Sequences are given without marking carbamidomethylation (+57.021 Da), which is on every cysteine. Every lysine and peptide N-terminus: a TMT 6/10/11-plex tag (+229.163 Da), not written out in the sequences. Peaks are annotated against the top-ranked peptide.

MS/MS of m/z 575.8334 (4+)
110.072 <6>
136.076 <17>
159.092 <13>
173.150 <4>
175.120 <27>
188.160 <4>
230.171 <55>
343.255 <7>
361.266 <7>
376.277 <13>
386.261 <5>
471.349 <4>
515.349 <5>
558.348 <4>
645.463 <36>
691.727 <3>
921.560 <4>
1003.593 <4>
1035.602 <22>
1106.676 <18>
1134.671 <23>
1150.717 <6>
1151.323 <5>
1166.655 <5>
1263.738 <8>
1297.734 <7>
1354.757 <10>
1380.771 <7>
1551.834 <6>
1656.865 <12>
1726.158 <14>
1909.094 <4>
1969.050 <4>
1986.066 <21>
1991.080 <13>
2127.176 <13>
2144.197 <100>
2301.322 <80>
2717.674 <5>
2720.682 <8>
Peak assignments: y(1) = 175.120, y(3) = 645.463, y(6) = 1003.593, y(7) = 1166.655, b(4) = 921.560, b(6) = 1035.602, b(7) = 1134.671, b(8) = 1297.734, b(9) = 1354.757, y(2)-NH3 = 515.349, a(7) = 1106.676, immonium Y = 136.076, immonium W = 159.092, whole tag = 230.171
Top hit: YKGNGGVYGWDLKR
Estimated confidence: 99%
Elemental formula: C98[13C]12H169N24[15N]3O26
Mass error: -0.0 ppm
From protein: Dolichol-phosphate mannosyltransferase subunit 1 (DPM1, O60762)
Residues: 148-161
Taxon: Homo sapiens
Precursor neutral mass: 2299.304 Da
Order not fixed by the main ion series: Y1-N4, W10-D11, L12-K13

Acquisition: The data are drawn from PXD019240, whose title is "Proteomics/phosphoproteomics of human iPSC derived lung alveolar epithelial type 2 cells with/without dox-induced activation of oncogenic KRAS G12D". Sample source (organism): Homo sapiens. Sample details: strain: iPSC line with NKX2-1 GFP and SFTPC tdTomato reporters; material: iPSC-derived alveolar epithelial type 2 cells; genotype: doxycycline-inducible KRAS G12D in AAVS1; extract: whole proteome; tmt mix: doxycycline vs vehicle. Protease used: trypsin. Note that the instrument was Q Exactive HF-X. Charge deconvolution was applied to those fragments whose charge was readable.